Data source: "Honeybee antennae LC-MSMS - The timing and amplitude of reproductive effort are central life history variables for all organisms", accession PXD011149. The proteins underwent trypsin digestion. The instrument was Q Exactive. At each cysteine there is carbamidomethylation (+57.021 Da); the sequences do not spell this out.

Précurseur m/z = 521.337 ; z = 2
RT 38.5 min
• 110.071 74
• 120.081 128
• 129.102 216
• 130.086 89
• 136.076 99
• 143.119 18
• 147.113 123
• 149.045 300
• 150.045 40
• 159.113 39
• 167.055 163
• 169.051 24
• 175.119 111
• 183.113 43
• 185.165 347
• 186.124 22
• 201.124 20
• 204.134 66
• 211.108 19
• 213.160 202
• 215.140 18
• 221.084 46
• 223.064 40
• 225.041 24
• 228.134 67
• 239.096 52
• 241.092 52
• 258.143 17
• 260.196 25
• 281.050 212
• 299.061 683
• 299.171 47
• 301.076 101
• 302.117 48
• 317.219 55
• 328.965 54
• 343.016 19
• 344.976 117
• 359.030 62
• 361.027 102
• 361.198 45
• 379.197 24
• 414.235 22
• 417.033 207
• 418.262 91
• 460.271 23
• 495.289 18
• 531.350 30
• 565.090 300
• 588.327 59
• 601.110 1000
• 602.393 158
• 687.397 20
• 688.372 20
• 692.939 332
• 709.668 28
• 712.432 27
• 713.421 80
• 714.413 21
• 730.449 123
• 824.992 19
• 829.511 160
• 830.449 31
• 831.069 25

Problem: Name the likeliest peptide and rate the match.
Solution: VLVQALTLGK - secure

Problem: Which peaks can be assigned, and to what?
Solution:
mz,ion
185.165,a2
129.102,y1-H2O
213.160,b2
829.511,y8
602.393,y6
147.113,y1
730.449,y7
418.262,y4
130.086,y1-NH3
713.421,y7-NH3
204.134,y2
317.219,y3
299.171,int. VQA
531.350,y5
712.432,y7-H2O
414.235,int. QALT
186.124,y2-H2O

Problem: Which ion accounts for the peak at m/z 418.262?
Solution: Ion: y4. m/z: 418.262. Corresponds to the last 4 residues (TLGK), charge 1+.

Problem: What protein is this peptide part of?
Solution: Division abnormally delayed protein isoform X1 (LOC552545, A0A7M7L2D6), residues 254 to 263.